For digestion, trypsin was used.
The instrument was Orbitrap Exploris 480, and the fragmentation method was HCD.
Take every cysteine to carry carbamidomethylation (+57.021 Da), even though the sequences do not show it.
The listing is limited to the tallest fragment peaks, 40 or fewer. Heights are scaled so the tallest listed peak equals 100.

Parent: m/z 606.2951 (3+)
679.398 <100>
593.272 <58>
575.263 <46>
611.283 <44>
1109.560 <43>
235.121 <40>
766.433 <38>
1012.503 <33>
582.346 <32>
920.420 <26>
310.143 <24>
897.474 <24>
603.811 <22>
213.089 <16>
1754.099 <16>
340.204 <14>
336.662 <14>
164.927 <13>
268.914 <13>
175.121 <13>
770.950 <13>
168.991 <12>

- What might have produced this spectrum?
  PHTTSSPPDMSPFFLR, probability 99%

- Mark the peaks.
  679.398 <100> y_5
593.272 <58> b_6-H2O
575.263 <46> unknown
611.283 <44> b_6
1109.560 <43> y_9
235.121 <40> b_2
766.433 <38> y_6
1012.503 <33> y_8
582.346 <32> y_4
920.420 <26> b_9
310.143 <24> internal-PPD
897.474 <24> y_7
603.811 <22> y_10^2
213.089 <16> internal-PD
1754.099 <16> unknown
340.204 <14> y_5^2
336.662 <14> unknown
164.927 <13> unknown
268.914 <13> unknown
175.121 <13> y_1
770.950 <13> unknown
168.991 <12> unknown

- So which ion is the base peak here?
  The peak at m/z 679.398 is assigned to y_5, which represents the last 5 residues (PFFLR), charge 1+.

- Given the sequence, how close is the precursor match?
  Theory gives m/z 606.2944; the error is then +1.1 ppm.